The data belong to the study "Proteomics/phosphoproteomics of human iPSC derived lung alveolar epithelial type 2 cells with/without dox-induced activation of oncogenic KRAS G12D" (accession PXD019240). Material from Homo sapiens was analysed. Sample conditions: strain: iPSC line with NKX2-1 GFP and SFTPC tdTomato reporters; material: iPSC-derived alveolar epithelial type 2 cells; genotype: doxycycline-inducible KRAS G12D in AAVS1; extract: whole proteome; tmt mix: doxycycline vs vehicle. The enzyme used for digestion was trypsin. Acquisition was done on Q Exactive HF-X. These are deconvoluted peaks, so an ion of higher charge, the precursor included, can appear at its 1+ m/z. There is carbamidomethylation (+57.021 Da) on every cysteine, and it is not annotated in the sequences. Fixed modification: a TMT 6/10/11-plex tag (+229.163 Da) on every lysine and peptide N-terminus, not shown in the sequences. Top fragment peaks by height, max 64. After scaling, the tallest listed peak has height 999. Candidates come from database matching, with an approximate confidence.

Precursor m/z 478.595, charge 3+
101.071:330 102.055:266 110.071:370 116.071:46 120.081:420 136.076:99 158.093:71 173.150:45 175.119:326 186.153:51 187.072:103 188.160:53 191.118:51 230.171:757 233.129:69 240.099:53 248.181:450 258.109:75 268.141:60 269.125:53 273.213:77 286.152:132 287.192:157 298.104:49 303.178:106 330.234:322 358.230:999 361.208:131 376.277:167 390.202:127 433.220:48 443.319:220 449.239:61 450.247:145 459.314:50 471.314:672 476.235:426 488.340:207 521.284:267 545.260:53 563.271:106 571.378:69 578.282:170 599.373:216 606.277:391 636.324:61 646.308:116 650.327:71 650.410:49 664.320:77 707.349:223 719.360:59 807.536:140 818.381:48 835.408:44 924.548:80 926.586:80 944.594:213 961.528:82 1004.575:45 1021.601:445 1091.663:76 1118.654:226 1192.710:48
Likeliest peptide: GALQQGEAFQR
Estimated confidence: 0.99
PTMs: only the fixed ones
Molecular formula: C59[13C]4H101N18[15N]O19
Theoretical neutral mass: 1432.7626 Da
Cleavages seen: 10 of 10
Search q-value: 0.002
Precursor neutral mass: 1432.763 Da
Stretches of unproven order: none
Annotation:
101.071 330 imm Q
102.055 266 imm E
110.071 370 n/a
116.071 46 n/a
120.081 420 imm F
136.076 99 n/a
158.093 71 y1-NH3
173.150 45 n/a
175.119 326 y1
186.153 51 n/a
187.072 103 n/a
188.160 53 n/a
191.118 51 n/a
230.171 757 whole tag
233.129 69 n/a
240.099 53 internal GEA-H2O
248.181 450 n/a
258.109 75 internal GEA
268.141 60 n/a
269.125 53 n/a
273.213 77 n/a
286.152 132 y2-NH3
287.192 157 b1
298.104 49 n/a
303.178 106 y2
330.234 322 a2
358.230 999 b2
361.208 131 n/a
376.277 167 n/a
390.202 127 n/a
433.220 48 y3-NH3
443.319 220 a3
449.239 61 n/a
450.247 145 y3
459.314 50 n/a
471.314 672 b3
476.235 426 n/a
488.340 207 n/a
521.284 267 y4
545.260 53 n/a
563.271 106 n/a
571.378 69 a4
578.282 170 n/a
599.373 216 b4
606.277 391 n/a
636.324 61 n/a
646.308 116 n/a
650.327 71 y5
650.410 49 n/a
664.320 77 n/a
707.349 223 y6
719.360 59 n/a
807.536 140 n/a
818.381 48 y7-NH3
835.408 44 y7
924.548 80 n/a
926.586 80 n/a
944.594 213 n/a
961.528 82 n/a
1004.575 45 n/a
1021.601 445 n/a
1091.663 76 n/a
1118.654 226 n/a
1192.710 48 n/a